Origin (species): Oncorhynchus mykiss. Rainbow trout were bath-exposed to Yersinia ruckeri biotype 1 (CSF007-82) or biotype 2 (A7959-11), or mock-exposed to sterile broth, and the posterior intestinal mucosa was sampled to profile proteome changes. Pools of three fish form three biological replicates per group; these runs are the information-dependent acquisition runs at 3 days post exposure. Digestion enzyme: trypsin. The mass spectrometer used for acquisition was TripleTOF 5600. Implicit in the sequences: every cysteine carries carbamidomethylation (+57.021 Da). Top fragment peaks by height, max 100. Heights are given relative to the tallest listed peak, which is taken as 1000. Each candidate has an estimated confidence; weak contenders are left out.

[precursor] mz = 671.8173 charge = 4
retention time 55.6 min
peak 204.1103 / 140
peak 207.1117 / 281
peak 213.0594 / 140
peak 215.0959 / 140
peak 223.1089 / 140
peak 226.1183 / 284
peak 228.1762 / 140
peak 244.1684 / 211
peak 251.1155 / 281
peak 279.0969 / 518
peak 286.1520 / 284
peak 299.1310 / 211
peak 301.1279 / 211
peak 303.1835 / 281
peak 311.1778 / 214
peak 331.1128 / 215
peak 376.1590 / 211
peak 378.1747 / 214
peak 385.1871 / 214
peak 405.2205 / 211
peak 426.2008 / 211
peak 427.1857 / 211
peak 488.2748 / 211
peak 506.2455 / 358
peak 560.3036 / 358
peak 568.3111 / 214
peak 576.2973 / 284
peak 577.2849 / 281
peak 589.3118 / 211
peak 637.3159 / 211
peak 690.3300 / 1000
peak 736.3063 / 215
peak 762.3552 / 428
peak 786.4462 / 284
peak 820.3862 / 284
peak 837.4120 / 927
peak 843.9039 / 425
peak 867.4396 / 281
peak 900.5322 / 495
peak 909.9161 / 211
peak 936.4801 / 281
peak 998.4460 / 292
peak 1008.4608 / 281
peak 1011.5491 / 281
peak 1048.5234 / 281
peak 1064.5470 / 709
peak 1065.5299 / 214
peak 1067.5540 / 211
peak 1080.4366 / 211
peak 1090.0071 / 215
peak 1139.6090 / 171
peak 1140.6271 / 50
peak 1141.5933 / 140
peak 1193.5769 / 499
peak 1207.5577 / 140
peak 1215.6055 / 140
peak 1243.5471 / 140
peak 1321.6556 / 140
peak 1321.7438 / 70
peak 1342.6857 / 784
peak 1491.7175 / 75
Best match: YDVKYPTMYSDKEQVFNCIQR, probability 0.99
Formula: C119H178N30O37S2 | Precursor error: -0.4 ppm | Residues the ladder does not order: Y1-D2, P6-T7, S10-D11, C18-I19, Q20-R21
Assigned peaks: 279.0969 b(2), 286.1520 y(2)-NH3, 303.1835 y(2), 378.1747 b(3), 576.2973 y(4), 690.3300 y(5), 762.3552 y(12)^2, 820.3862 y(6)-NH3, 837.4120 y(6), 843.9039 y(13)^2, 867.4396 b(7), 936.4801 y(7), 998.4460 b(8), 1008.4608 y(16)^2, 1064.5470 y(8), 1090.0071 y(17)^2, 1193.5769 y(9), 1321.6556 y(10), 1491.7175 b(12)